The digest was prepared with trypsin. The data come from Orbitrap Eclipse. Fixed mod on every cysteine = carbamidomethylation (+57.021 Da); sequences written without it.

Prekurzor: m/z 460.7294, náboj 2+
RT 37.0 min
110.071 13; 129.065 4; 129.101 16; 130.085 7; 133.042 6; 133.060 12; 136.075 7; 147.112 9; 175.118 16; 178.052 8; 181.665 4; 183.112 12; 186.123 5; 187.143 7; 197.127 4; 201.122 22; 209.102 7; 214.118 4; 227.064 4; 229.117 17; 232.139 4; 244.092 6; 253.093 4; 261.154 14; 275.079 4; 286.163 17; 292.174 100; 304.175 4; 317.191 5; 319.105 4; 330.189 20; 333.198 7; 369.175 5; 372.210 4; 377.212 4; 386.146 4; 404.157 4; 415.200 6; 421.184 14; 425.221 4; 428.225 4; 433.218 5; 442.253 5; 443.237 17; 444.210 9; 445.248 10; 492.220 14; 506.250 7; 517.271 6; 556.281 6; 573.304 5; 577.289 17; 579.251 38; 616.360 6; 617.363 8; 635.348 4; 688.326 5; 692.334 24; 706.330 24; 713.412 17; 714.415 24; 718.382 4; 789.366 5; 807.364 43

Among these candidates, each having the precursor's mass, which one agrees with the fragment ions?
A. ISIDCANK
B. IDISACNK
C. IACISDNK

Answer: B (IDISACNK).

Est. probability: 0.99
Ion assignments: 807.364 (y7), 579.251 (y5), 692.334 (y6), 201.122 (a2), 229.117 (b2), 129.101 (y1-H2O), 421.184 (y3), 261.154 (y2), 492.220 (y4), 147.112 (y1), 130.085 (y1-NH3), 133.042 (immonium C(cam)), 404.157 (y3-NH3), 319.105 (int SAC)